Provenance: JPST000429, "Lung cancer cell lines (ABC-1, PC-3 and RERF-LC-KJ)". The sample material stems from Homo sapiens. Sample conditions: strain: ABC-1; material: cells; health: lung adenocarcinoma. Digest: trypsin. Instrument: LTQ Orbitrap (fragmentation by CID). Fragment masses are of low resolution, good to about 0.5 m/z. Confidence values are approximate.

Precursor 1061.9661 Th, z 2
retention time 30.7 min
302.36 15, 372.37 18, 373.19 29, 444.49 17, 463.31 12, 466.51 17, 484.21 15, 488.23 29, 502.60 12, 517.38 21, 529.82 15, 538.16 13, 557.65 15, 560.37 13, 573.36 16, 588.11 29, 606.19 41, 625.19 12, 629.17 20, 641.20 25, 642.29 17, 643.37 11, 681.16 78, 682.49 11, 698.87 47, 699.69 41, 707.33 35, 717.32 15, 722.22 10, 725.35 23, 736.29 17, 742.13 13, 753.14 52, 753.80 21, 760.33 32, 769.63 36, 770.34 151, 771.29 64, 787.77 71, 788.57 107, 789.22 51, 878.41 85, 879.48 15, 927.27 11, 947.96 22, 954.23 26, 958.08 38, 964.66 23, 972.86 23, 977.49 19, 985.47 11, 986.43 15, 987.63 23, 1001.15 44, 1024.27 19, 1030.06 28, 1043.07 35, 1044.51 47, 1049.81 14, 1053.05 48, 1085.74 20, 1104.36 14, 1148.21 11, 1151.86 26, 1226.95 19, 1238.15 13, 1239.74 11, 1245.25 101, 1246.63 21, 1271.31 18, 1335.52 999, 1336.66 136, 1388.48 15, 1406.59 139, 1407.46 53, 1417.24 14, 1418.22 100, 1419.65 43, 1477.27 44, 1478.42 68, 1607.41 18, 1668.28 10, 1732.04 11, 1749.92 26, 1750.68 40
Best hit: SQEATEAAPSC[+71.0371]VGDM[+15.9949]ADTPR
Estimated confidence: very likely
Could also be: n/a
Protein: Septin-9 (SEPTIN9, Q9UHD8)
Organism: Homo sapiens
Observed mass: 2121.918 Da
Assignments:
- y12, 1335.52
- b8-H2O, 770.34
- y13, 1406.59
- y12 13C, 1336.66
- b8, 788.57
- b12, 1245.25
- y8, 878.41
- y13 13C, 1407.46
- parent-H2O(2+), 1053.05
- b17, 1750.68
- a8, 760.33
- y3, 373.19
- y4, 488.23
- b5, 517.38
- b6-NH3, 629.17
- y8 13C, 879.48